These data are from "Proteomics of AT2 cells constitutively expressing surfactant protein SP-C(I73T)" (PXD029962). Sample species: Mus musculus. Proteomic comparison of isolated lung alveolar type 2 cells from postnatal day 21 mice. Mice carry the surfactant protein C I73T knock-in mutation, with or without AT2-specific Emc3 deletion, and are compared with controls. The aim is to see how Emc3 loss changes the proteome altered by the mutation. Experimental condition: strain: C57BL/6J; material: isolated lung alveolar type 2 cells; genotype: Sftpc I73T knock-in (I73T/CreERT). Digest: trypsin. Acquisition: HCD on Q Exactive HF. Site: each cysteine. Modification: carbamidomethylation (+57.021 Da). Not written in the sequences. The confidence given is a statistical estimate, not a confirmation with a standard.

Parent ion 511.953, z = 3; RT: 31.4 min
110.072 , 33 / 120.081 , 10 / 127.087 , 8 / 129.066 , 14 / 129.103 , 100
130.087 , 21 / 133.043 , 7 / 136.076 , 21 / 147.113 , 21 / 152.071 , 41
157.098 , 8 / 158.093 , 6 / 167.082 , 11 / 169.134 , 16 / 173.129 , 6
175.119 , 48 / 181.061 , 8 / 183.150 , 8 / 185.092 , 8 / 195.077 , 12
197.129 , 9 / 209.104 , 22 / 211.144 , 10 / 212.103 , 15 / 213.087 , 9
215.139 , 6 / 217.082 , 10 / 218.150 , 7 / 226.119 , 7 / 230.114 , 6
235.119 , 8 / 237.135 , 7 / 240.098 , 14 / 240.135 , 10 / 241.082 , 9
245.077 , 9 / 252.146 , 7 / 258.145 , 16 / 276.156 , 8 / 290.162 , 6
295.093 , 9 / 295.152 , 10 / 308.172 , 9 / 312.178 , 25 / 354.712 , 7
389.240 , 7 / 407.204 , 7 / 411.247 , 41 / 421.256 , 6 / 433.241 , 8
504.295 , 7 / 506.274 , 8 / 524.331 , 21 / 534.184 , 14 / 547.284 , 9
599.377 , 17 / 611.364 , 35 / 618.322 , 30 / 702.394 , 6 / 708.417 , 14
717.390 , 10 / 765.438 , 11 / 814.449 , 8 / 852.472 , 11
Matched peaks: immonium H at 110.07; y1-H2O at 129.10; y1-NH3 at 130.09; y1 at 147.11; y2 at 218.15; a3 at 308.17; b4 at 407.20; y4 at 433.24; b5 at 506.27; y5 at 547.28; y6 at 618.32; b7-H2O at 702.39; y7 at 717.39; y8 at 814.45
Hits:
- TPHAVLTPVANSQAK | very strong
Formula: C67H112N20O21
Calculated monoisotopic mass: 1532.8311 Da
Backbone bonds with an ion: 9 of 14
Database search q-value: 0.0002
Source protein: Nuclear pore complex protein Nup214 (Nup214, Q80U93)
Residues the ladder does not order: T1-A4, L6-T7, S12-Q13